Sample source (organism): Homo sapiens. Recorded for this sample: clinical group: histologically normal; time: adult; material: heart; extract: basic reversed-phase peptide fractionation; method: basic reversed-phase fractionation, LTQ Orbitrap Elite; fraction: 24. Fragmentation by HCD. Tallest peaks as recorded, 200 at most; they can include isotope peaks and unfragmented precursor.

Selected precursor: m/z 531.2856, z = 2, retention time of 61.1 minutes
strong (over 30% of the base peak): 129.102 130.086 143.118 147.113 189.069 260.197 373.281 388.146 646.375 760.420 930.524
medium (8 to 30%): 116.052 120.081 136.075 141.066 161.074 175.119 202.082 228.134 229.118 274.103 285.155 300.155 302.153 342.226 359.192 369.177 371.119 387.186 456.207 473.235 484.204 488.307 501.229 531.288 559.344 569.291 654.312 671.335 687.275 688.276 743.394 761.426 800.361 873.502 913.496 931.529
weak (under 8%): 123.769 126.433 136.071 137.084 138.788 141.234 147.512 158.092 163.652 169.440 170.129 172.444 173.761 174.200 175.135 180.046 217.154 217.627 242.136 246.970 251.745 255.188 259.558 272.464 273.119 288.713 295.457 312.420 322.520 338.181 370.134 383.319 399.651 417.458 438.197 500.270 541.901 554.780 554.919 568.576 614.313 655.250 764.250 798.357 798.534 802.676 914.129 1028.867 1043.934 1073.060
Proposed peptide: MGLNSADLLK (prob. 0.99)
PTMs: none
Mass error: -1.9 ppm
Matched intensity: 61%
Precursor neutral mass: 1060.557 Da
Residues whose order the peaks leave open: none
Interpreted peaks: 189.069 b2, 760.420 y7, 147.113 y1, 930.524 y9, 260.197 y2, 646.375 y6, 388.146 internal NSAD, 129.102 y1-18, 373.281 y3, 130.086 y1-17, 531.288 precursor(2+), 488.307 y4, 161.074 a2, 274.103 internal SAD, 559.344 y5, 873.502 y8, 387.186 internal SADL, 202.082 internal NS, 931.529 y9 M+1, 743.394 y7-17, 761.426 y7 M+1, 228.134 internal LN, 302.153 b3, 300.155 internal ADL, 229.118 internal DL, 285.155 internal GLN, 913.496 y9-17, 273.119 internal NSA